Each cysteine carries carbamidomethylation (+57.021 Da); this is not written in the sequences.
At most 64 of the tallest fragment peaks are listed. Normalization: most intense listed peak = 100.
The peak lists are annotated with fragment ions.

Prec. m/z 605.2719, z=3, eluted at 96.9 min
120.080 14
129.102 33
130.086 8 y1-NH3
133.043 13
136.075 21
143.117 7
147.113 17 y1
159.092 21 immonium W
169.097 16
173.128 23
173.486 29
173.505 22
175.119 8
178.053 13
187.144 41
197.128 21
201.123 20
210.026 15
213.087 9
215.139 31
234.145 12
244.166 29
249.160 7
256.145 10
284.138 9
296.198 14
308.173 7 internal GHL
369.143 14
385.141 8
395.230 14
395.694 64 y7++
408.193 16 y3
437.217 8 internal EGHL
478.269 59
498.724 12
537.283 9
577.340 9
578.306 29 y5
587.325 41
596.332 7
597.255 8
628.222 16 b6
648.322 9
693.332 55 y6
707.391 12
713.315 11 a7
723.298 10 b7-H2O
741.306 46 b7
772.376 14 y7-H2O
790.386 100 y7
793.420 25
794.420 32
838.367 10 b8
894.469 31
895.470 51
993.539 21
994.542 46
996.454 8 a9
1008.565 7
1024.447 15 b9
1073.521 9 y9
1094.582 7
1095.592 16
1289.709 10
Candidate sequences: {"SGCEGHLPWPN(deam)GICTK": "high, 99%"}
PTMs: deamidation on N11
Theoretical neutral mass: 1812.7923 Da
Explained intensity: 35%
Bonds covered: 8 of 15
Protein match: Nuclear protein localization protein 4 homolog (Nploc4, P60670)
Observed mass: 1812.794 Da
Residues the ladder does not order: S1-H6, G12-I13, C14-T15

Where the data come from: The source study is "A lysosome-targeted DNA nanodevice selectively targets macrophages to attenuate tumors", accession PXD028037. Species sampled: Mus musculus. Proteins were subjected to digestion with trypsin. Tandem mass spectra were obtained on Orbitrap Fusion Lumos by means of HCD fragmentation.